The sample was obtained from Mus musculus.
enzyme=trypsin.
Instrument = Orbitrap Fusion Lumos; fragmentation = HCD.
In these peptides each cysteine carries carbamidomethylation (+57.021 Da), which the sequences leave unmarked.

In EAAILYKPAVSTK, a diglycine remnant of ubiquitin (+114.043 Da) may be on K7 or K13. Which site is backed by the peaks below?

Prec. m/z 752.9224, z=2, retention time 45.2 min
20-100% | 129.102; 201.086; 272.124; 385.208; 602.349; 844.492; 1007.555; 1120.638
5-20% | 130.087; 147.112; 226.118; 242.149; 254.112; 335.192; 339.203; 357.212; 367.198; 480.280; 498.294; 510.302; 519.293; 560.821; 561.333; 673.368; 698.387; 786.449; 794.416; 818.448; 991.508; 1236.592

The modified residue is K7: EAAILYK[GG]PAVSTK. There is a fit between y1 at 147.112, y3 at 335.192 and y6 at 602.349 and K7, and none between y1 at 147.112, y3 at 335.192 and y6 at 602.349 and K13.

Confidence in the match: very strong
Ions assigned: {"y6": 602.349, "y8": 1007.555, "b3": 272.124, "y9": 1120.638, "y7": 844.492, "b4": 385.208, "b2": 201.086, "y1-H2O": 129.102, "a4": 357.212, "y3": 335.192, "b4-H2O": 367.198, "b3-H2O": 254.112, "int(LYK[GG])": 519.293, "int(K[GG]PAV)": 510.302, "y1": 147.112, "b5-H2O": 480.280, "y9^2+": 560.821, "y1-NH3": 130.087, "b5": 498.294}